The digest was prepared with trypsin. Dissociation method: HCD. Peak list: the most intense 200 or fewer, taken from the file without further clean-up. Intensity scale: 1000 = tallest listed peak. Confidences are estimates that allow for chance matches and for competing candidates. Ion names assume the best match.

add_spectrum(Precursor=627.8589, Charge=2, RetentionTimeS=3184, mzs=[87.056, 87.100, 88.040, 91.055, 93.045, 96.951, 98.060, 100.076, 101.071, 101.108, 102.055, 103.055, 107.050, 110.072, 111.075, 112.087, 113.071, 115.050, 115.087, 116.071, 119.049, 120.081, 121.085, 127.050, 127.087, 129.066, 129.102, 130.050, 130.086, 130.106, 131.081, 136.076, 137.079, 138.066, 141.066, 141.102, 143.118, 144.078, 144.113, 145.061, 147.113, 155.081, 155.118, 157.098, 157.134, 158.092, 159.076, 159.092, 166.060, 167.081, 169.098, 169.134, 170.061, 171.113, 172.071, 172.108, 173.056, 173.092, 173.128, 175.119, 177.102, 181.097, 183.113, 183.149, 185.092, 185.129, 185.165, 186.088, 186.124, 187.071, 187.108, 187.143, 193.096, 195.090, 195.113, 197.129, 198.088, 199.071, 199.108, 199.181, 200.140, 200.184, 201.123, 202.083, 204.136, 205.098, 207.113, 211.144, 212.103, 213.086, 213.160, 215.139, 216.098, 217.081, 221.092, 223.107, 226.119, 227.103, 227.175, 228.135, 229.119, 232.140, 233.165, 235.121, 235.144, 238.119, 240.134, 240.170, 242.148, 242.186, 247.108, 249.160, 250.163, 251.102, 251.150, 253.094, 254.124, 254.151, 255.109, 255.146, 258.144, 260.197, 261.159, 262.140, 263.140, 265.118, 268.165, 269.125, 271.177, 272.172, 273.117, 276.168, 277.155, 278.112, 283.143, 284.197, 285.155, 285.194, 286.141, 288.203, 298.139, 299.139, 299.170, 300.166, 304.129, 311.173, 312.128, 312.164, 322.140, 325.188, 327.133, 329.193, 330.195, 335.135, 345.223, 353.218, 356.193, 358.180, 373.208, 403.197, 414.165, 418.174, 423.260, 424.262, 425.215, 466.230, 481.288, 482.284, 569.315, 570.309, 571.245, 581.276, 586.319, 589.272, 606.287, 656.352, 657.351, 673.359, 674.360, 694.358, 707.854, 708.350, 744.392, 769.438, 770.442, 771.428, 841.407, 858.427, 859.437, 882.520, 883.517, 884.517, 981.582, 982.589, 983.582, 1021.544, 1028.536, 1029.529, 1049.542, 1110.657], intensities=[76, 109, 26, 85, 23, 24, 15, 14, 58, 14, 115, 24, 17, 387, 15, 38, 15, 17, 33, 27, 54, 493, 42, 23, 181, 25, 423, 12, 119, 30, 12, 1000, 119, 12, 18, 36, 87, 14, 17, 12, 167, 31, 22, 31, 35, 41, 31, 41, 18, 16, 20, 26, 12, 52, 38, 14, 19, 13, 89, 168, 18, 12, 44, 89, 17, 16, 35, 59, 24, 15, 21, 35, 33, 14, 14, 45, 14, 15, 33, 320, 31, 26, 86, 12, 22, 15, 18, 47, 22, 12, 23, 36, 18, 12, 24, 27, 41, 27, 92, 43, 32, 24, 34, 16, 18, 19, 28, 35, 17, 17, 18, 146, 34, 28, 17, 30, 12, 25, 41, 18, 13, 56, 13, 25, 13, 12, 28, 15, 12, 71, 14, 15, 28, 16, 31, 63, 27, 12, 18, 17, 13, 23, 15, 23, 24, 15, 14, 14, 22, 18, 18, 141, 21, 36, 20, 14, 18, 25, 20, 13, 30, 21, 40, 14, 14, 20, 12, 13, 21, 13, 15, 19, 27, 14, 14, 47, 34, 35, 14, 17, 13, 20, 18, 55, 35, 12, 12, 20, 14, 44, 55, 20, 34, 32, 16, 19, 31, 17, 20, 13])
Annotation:
| m/z | ion |
|---|---|
| 147.113 | y1+ +K |
| 260.197 | y2+ +L |
| 423.260 | y3+ +Y |
| 586.319 | y4+ +Y |
| 673.359 | y5+ +S |
| 744.392 | y6+ +A |
| 858.427 | y7+ +N |
| 1028.536 | y9+ +GL |
| 227.175 | b2+ +IL |
| 284.197 | b3+ +G |
| 129.102 | y1-H2O+ |
| 130.086 | y1-NH3+ |
| 242.186 | y2-H2O+ |
| 841.407 | y7-NH3+ |
| 199.181 | a2+ |
| 255.109 | NAS-H2O internal |
| 273.117 | NAS internal |
| 285.155 | GLN internal |
| 299.170 | LNA internal |
| 304.129 | ASY-H2O internal |
| 322.140 | ASY internal |
| 356.193 | GLNA internal |
| 414.165 | SYY internal |
| 87.056 | imm(N) |
| 101.108 | imm(K) |
| 136.076 | imm(Y) |
| 130.106 | y1-H2O+ isotope |
| 137.079 | imm(Y) isotope |
| 200.184 | a2+ isotope |
| 424.262 | y3+ isotope |
| 674.360 | y5+ isotope |
| 859.437 | y7+ isotope |
Top hit: ILGLNASYYLK
Est. probability: 0.99
Mods: none
Chemical formula: C60H95N13O16
Precursor error: +1.0 ppm
Matched intensity: 33%
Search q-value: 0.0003
Neutral mass: 1253.703 Da
Stretches of unproven order: none